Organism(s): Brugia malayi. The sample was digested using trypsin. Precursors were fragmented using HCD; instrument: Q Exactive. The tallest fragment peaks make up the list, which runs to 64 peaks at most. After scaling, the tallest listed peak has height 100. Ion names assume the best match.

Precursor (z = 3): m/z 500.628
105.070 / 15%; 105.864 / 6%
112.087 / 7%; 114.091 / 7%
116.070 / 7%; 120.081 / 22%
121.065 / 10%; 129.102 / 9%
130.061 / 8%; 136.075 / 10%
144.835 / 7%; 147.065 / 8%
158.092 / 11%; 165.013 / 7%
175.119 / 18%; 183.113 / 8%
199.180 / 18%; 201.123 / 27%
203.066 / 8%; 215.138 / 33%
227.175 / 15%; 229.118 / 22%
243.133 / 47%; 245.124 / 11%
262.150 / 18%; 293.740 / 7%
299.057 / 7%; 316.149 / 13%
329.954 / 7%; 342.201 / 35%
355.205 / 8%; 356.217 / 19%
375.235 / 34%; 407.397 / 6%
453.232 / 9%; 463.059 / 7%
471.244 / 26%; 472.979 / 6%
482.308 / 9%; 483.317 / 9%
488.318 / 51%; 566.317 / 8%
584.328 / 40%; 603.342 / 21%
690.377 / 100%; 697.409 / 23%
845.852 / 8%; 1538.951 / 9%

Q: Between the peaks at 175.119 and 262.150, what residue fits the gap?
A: The match is serine (S): gap 87.031, residue mass 87.032.

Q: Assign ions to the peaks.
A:
  112.09 Imm-R-NH3
  158.09 y1-NH3
  175.12 y1
  183.11 internal IS-H2O
  199.18 internal II-CO
  201.12 internal IS
  203.07 internal SD
  215.14 a2
  227.18 internal II
  229.12 internal ID
  243.13 b2
  245.12 y2-NH3
  262.15 y2
  316.15 internal ISD
  342.20 internal IID
  356.22 b3
  375.24 y3
  471.24 internal EIID
  488.32 y4
  566.32 b5-H2O
  584.33 b5
  603.34 y5
  690.38 y6
  697.41 b6

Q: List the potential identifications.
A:
- LEIIDIISDILSR | almost certain

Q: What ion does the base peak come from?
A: m/z 690.377 represents y6, namely the last 6 residues (SDILSR), charge 1+.

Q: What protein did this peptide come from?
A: Bm7212 (bma-cand-1, A0A0K0JRD2), residues 149 to 161.